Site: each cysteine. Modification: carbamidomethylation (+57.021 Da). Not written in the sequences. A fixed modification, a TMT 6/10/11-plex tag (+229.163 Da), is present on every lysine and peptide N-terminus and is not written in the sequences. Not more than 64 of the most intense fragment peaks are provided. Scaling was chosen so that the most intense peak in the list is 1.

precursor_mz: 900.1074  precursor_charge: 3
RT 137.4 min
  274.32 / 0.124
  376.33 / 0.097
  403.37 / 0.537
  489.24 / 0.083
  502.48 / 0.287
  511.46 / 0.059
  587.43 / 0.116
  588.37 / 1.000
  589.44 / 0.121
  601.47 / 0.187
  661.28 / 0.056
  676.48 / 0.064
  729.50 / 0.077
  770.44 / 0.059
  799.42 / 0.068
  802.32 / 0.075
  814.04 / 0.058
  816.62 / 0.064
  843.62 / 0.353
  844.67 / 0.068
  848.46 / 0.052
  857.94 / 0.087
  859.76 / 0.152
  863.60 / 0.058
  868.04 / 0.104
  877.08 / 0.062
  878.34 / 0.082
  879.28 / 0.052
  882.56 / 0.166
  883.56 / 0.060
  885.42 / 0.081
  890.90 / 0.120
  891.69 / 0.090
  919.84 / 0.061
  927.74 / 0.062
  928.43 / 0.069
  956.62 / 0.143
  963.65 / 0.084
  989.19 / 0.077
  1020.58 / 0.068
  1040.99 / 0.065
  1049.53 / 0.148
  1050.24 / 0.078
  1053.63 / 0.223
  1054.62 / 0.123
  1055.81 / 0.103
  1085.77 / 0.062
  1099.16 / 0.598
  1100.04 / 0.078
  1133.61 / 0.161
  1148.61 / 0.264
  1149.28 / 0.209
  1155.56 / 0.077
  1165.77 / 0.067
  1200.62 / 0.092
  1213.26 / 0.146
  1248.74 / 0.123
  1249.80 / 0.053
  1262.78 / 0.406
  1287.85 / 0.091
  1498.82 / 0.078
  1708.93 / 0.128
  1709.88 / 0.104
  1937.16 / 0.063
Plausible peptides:
  AMGVPMM(+15.99)GLDYSDEINQVVEVR (confidence 80%)
  AMGVPM(+15.99)MGLDYSDEINQVVEVR (confidence 20%)
From protein: Pregnancy zone protein (Pzp, Q61838)
Explained peaks under the best match: b4 588.37 | b18++ 1099.16 | y3 403.37 | b21++ 1262.78 | y7 843.62 | y4 502.48 | b19++ 1148.61 | y5 601.47 | b9 1133.61 | y15-H2O++ 859.76 | b17++ 1049.53 | b20++ 1213.26 | y8 956.62 | y2 274.32 | b10 1248.74 | b4 isotope 589.44 | y10 1200.62 | y11 1287.85 | b7 963.65 | b3 489.24 | b12 1498.82 | y6 729.50 | b15++ 928.43 | b8 1020.58 | y7 isotope 844.67 | b6 816.62 | y9 1085.77 | b10 isotope 1249.80

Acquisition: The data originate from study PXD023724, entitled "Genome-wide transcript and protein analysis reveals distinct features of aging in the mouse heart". The analysed material came from Mus musculus. The sample: strain: Diversity Outbred; material: heart; mixed in run: 10 mice of ages 6, 12 and 18 months, both sexes. Proteins were cut into peptides with trypsin. Instrument = Orbitrap Fusion; fragmentation = CID. MS2 resolution: low (0.5 m/z tolerance).